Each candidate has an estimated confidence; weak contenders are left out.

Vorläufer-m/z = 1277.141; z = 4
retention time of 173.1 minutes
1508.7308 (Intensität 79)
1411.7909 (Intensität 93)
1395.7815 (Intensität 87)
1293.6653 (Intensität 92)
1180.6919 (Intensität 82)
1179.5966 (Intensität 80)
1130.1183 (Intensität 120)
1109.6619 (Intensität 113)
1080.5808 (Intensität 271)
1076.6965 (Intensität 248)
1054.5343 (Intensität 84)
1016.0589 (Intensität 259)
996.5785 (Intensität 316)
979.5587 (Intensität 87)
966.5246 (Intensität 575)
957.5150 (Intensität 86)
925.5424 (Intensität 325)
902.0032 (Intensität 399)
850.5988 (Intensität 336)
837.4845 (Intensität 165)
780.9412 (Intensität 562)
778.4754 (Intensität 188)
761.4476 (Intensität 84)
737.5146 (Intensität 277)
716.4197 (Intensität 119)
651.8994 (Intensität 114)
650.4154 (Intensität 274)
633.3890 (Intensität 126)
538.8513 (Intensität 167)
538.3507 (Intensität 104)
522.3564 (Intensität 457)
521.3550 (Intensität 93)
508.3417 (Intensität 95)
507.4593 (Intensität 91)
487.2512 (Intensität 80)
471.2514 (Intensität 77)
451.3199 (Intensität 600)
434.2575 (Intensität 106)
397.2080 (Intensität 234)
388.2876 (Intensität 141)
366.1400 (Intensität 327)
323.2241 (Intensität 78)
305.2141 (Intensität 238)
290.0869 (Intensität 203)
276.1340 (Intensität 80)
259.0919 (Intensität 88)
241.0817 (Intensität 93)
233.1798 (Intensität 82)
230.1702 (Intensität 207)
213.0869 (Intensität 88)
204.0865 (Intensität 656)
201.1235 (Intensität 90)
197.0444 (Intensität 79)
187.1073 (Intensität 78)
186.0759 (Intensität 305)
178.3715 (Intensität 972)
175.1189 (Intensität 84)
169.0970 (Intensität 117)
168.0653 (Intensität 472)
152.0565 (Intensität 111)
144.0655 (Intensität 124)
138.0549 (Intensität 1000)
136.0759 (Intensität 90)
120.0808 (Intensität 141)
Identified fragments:
451.3199  y1 +K[TMTpro]
522.3564  y2 +A
650.4154  y3 +Q
778.4754  y4 +Q
925.5424  y5 +F
996.5785  y6 +A
1109.6619  y7 +I
1180.6919  y8 +A
1395.7815  y10 +SQ
737.5146  b1 +[TMTpro]-K[TMTpro]
850.5988  b2 +L
1076.6965  b4 +PE
538.8513  b4++
651.8994  b6++ +PE
716.4197  b7++ +E
780.9412  b8++ +E
837.4845  b9++ +I
902.0032  b10++ +E
966.5246  b11++ +E
1016.0589  b12++ +V
1080.5808  b13++ +E
1130.1183  b14++ +V
633.3890  y3-NH3
761.4476  y4-NH3
979.5587  y6-NH3
957.5150  b11-H2O++
1293.6653  b17-H3PO4++
1508.7308  b21-H3PO4++
169.0970  int. PA
201.1235  int. SL
213.0869  int. DP
241.0817  int. EE-H2O
259.0919  int. EE
276.1340  int. FQ
397.2080  int. DPAL
120.0808  F immonium
305.2141  intact tag
Peptide: [TMTpro]-K[TMTpro]LPEPEEEIEEVEVS[Phospho]EEEGEDPALDSLSQAIAFQQAK[TMTpro] (prob. 0.90); else [TMTpro]-K[TMTpro]LPEPEEEIEEVEVSEEEGEDPALDS[Phospho]LSQAIAFQQAK[TMTpro] (prob. 0.05)
The site of the modification is ambiguous.
Modifications: a TMTpro tag on the N-terminus, a TMTpro tag on K1, phosphorylation on S15 and a TMTpro tag on K37
Formula: C201[13C]21H354N45[15N]6O82P
Monoisotopic mass: 5104.5363 Da
Matched intensity: 57%
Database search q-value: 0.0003
Protein match: Zinc finger CCHC-type and RNA-binding motif-containing protein 1 (Zcrb1, Q9CZ96)
Protein positions: 141-177
Order not fixed by the main ion series: P3-E4, P5-E6, S15-L27, S28-Q29

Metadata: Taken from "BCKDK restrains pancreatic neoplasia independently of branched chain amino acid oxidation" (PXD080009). The sample under study is from Mus musculus. Sample details: material: pancreas tissue; extract: phosphopeptide enrichment (Fe-NTA). Proteolysis: trypsin. Instrument used: Orbitrap Fusion Lumos. Fragmentation used: HCD.